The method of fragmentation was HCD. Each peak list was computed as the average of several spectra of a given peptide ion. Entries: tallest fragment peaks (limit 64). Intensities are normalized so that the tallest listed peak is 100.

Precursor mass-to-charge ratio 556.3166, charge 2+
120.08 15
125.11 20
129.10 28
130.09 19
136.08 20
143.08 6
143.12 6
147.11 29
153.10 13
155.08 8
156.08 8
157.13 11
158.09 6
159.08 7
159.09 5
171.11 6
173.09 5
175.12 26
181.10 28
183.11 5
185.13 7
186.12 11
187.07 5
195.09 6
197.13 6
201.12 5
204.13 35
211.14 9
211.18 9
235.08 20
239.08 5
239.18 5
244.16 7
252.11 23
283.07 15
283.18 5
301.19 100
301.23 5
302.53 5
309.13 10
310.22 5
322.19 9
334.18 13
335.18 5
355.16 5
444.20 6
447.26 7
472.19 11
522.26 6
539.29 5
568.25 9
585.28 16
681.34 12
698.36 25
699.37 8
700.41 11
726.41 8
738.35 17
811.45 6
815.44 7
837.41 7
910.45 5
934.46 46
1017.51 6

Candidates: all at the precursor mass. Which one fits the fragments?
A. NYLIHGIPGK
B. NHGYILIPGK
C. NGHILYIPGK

Answer B: NHGYILIPGK.

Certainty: 99%
Explained peaks: [(129.10, "y1-H2O"), (130.09, "y1-NH3"), (136.08, "imm(Y)"), (147.11, "y1"), (155.08, "PG internal"), (186.12, "y2-H2O"), (195.09, "HG internal"), (204.13, "y2"), (211.14, "IP internal"), (235.08, "b2-NH3"), (252.11, "b2"), (283.18, "y3-H2O"), (301.19, "y3"), (309.13, "b3"), (334.18, "GYI internal"), (444.20, "a4"), (447.26, "GYIL internal"), (472.19, "b4"), (568.25, "b5-NH3"), (585.28, "b5"), (681.34, "b6-NH3"), (698.36, "b6"), (699.37, "b6 isotope"), (811.45, "b7")]